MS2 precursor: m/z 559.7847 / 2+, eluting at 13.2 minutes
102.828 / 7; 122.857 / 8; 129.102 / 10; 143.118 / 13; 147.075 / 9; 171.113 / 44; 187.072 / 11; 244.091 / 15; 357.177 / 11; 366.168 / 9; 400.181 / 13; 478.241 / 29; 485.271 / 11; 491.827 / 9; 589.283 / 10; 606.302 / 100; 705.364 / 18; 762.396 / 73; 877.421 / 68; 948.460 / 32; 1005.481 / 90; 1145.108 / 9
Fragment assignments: 478.24 [y(4)]; 606.30 [y(5)]; 705.36 [y(6)]; 762.40 [y(7)]; 877.42 [y(8)]; 948.46 [y(9)]; 1005.48 [y(10)]; 171.11 [b(2)]; 357.18 [b(4)]; 589.28 [y(5)-NH3]; 143.12 [a(2)]; 187.07 [internal AD]; 244.09 [internal GAD]; 400.18 [internal DGVQ]
Peptide: LGADGVQMATR
Estimated confidence: near certain
Mods: none
Molecular formula: C45H79N15O16S
Theoretical neutral mass: 1117.5550 Da
Explained intensity: 88%
Backbone bonds with an ion: 7 of 10
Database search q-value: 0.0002
Source protein: Probable nitronate monooxygenase (CPZ25_001345, A0A4P9C3W6)
Location: 227-237
Neutral mass: 1117.555 Da
Order taken from the database: M8-R11

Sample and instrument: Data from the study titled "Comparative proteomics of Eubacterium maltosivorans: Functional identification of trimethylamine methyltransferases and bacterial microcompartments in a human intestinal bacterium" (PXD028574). Sample: Eubacterium maltosivorans. Recorded for this sample: material: cells; medium: basal medium with 2.5 g/L peptone and 2.5 g/L yeast extract; time: late exponential phase. Enzyme used for proteolysis: trypsin. Fragmentation: HCD; instrument: Orbitrap Exploris 480.